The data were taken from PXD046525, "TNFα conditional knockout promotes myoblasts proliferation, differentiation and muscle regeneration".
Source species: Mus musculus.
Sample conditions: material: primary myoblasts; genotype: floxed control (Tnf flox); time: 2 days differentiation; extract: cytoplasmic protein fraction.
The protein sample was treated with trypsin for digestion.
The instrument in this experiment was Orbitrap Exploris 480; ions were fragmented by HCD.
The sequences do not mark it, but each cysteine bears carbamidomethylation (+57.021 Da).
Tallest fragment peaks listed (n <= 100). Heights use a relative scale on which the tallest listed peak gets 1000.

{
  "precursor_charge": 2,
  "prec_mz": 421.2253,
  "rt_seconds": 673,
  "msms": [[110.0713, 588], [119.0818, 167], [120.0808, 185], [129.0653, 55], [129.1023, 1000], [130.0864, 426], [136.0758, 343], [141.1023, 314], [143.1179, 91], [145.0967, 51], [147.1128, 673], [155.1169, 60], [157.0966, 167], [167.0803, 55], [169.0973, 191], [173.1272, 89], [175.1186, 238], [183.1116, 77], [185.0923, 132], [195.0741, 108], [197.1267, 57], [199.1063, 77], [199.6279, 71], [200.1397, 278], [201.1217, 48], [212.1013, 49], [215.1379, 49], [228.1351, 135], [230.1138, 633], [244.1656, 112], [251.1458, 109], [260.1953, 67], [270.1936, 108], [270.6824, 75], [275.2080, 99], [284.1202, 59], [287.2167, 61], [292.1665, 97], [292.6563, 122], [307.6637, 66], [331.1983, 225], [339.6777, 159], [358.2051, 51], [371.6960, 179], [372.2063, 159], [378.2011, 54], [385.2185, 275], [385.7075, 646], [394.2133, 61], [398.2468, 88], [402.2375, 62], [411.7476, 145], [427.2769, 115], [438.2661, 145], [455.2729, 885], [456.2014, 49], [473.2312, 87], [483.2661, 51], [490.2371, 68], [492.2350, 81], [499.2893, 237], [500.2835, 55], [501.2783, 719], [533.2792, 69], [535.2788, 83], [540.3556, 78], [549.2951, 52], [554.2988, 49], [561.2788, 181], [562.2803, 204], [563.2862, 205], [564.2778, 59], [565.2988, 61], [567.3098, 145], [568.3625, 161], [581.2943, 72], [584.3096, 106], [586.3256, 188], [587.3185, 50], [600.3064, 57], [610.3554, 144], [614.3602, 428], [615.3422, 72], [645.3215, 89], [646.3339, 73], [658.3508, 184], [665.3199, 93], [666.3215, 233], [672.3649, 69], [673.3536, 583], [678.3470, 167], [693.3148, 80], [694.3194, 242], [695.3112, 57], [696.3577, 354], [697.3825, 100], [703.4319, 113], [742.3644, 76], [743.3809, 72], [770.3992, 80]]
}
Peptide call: APSIDNPK - confident, 99%
Calculated mass: 840.4341 Da
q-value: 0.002
Protein: Plexin-A1 (Plxna1, P70206)
Location: 1104-1111
Species: Mus musculus
Order not shown by the fragments: none
Peak assignments: 147.1128 y1 +K | 244.1656 y2 +P | 358.2051 y3 +N | 473.2312 y4 +D | 586.3256 y5 +I | 673.3536 y6 +S | 770.3992 y7 +P | 385.7075 y7++ | 169.0973 b2 +AP | 129.1023 y1-H2O | 130.0864 y1-NH3 | 456.2014 y4-NH3 | 141.1023 a2 | 228.1351 a3